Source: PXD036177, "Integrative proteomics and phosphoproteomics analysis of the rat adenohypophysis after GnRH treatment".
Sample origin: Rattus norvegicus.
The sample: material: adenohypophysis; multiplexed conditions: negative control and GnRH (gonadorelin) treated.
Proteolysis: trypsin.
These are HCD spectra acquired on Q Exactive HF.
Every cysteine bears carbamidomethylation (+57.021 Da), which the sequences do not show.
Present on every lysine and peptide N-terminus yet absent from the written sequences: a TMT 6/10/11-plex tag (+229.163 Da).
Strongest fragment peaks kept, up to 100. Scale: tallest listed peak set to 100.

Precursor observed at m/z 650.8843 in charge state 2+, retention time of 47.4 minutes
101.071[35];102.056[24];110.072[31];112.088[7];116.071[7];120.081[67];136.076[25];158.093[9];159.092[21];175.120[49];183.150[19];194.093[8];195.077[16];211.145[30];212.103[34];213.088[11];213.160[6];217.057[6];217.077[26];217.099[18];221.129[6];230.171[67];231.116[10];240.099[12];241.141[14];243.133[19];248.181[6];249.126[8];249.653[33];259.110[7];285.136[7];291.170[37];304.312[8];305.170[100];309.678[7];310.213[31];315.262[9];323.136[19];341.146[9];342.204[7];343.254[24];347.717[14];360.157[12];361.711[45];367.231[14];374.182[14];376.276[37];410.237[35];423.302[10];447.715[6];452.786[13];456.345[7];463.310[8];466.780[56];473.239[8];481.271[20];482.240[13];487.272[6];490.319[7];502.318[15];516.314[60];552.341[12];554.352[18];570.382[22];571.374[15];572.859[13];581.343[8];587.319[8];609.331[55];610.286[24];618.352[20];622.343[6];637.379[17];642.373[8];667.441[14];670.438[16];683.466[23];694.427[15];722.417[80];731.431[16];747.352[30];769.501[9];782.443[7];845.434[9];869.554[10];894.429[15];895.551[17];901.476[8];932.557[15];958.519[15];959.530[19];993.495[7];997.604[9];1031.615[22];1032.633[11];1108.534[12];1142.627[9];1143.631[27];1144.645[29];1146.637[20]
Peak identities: y1 = 175.120, y6 = 845.434, y7 = 958.519, b1 = 343.254, b2 = 456.345, b3 = 570.382, b4 = 683.466, b5 = 869.554, b6 = 997.604, y1-NH3 = 158.093, a1 = 315.262, parent-NH3 2+ = 642.373, Q immonium = 101.071, E immonium = 102.056, R-NH3 immonium = 112.088, W immonium = 159.092, whole tag = 230.171
Putative peptide: LLNIWQER
Estimated probability: 0.90
Monoisotopic mass: 1299.7502 Da
Error: +2.9 ppm
Protein match: Regulation of nuclear pre-mRNA domain-containing protein (Rprd1b, B5DEK0)
Location: 107-114
Organism: Rattus norvegicus
Precursor neutral mass: 1299.754 Da